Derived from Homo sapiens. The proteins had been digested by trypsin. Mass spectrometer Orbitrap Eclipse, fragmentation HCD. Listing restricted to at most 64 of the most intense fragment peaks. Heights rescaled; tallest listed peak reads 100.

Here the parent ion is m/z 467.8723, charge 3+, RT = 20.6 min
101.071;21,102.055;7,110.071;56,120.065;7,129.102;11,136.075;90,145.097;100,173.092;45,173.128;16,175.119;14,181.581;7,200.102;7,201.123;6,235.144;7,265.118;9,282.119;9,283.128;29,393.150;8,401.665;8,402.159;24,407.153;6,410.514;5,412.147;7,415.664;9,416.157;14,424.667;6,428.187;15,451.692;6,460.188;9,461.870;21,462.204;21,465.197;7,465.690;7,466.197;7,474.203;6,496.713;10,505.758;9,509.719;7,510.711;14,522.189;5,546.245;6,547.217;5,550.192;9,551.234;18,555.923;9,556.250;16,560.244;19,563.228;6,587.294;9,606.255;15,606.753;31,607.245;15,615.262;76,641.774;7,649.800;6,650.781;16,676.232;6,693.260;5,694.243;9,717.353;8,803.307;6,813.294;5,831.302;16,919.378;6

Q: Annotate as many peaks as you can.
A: 120.07 -> y1 +T; 283.13 -> y2 +Y; 551.23 -> y10(2+); 615.26 -> y11(2+) +Q; 410.51 -> y11(3+); 650.78 -> y12(2+) +A; 173.09 -> b2 +TA; 510.71 -> b10(2+); 560.24 -> b11(2+) +V; 641.77 -> b12(2+) +Y; 102.06 -> y1-H2O; 265.12 -> y2-H2O; 606.26 -> y11-H2O(2+); 606.75 -> y11-NH3(2+); 145.10 -> a2; 461.87 -> precursor-H2O(3+); 200.10 -> int. AQ; 282.12 -> int. HGS; 101.07 -> Imm-Q; 110.07 -> Imm-H; 136.08 -> Imm-Y; 462.20 -> precursor-H2O(3+) iso1

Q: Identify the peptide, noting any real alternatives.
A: TAQEGDHGSHVYT, confident